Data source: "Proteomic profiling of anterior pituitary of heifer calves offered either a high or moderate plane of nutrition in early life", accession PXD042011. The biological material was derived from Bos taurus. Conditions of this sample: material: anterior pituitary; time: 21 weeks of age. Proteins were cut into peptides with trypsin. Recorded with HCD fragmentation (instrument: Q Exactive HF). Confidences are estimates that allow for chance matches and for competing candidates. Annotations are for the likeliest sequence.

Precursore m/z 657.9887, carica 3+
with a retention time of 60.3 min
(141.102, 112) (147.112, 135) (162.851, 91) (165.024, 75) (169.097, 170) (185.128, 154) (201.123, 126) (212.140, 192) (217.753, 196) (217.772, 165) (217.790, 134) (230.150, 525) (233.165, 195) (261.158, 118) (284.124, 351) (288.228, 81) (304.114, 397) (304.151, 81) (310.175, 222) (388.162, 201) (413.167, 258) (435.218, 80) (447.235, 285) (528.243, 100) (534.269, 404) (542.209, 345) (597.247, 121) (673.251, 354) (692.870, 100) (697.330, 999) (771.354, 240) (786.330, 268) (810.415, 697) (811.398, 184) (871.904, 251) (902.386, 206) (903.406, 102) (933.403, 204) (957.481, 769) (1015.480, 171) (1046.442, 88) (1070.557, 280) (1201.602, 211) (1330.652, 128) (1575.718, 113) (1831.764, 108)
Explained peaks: internal PA-CO at 141.102 | y1 at 147.112 | internal PA at 169.097 | b2-H2O at 212.140 | b2 at 230.150 | internal LF-CO at 233.165 | internal LF at 261.158 | internal PAD at 284.124 | y2 at 310.175 | internal YSH at 388.162 | internal PADE at 413.167 | y3 at 447.235 | y4 at 534.269 | internal PADEE at 542.209 | internal PADEEM at 673.251 | y5 at 697.330 | b7 at 771.354 | y6 at 810.415 | y14^2 at 871.904 | b8 at 902.386 | y7 at 957.481 | b9 at 1015.480 | y8 at 1070.557 | y9 at 1201.602 | y10 at 1330.652
Sequence: TKPADEEMLFIYSHYK - 0.99
Chemical formula: C91H134N20O27S
Theoretical neutral mass: 1970.9448 Da
Error: -0.3 ppm
Matched intensity: 72%
Cleavages seen: 11 of 15
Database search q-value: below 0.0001
From protein: Acyl-CoA-binding protein (DBI, P07107)
Residues: 18-33
Protein's organism: Bos taurus
Measured neutral mass: 1970.944 Da
Stretches of unproven order: T1-K2, P3-E6